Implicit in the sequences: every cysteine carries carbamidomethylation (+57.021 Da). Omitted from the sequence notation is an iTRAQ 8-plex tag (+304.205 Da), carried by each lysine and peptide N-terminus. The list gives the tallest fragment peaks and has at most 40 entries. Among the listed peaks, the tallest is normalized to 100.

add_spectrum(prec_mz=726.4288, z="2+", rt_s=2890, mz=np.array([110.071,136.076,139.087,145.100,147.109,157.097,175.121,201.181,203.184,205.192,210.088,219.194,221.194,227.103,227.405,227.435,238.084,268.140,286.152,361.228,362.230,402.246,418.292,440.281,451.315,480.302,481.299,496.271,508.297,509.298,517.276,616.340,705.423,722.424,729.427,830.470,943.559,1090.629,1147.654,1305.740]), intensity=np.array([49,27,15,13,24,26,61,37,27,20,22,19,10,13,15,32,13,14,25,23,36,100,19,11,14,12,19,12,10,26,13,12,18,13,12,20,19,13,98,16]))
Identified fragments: 175.121 is y1+ +R; 402.246 is y3+ +VQ; 517.276 is y4+ +D; 616.340 is y5+ +V; 729.427 is y6+ +I; 830.470 is y7+ +T; 943.559 is y8+ +I; 1090.629 is y9+ +F; 362.230 is b1+ +G; 509.298 is b2+ +F; 286.152 is y2-NH3+; 705.423 is b4-H2O+; 481.299 is a2+
Rank 1: GFITIVDVQR [99%]
Modifications: only the fixed ones | Formula: C59[13C]7H110N17[15N]O18 | Precursor mass error: -1.4 ppm | Share of listed intensity explained: 38% | Observed mass: 1450.843 Da

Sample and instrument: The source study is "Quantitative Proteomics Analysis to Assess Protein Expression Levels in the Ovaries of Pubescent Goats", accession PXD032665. Material from Capra hircus was analysed. Experimental condition: strain: Anhui white goat; material: ovary; itraq mix: prepubertal and pubertal ovaries. Peptides were generated by digestion with trypsin. MS instrument: Q Exactive HF.